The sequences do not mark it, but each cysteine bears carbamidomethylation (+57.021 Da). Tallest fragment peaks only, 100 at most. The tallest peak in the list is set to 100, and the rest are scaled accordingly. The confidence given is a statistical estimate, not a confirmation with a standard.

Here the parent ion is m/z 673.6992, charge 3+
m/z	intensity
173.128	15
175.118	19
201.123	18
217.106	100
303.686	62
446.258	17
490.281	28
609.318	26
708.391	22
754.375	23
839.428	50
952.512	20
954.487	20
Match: ISGVNPADISILMVYLEGK
Confidence in the match: good
Modifications: none | Formula: C91H151N21O28S | Calculated mass: 2018.0758 Da | Precursor error: -0.0 ppm | Share of listed intensity explained: 50% | Species: Streptococcus mutans | Precursor neutral mass: 2018.076 Da
Fragment matches:
839.428,y7
609.318,y5
754.375,b8
708.391,y6
952.512,y8
954.487,b10
201.123,b2
446.258,y4
173.128,a2

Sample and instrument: Organism of origin: Streptococcus mutans serotype C. Sample conditions: material: cytoplasmic membrane; medium: Terleckyj defined medium; genotype: wild type. Cleaved with trypsin. Data were collected on Q Exactive HF.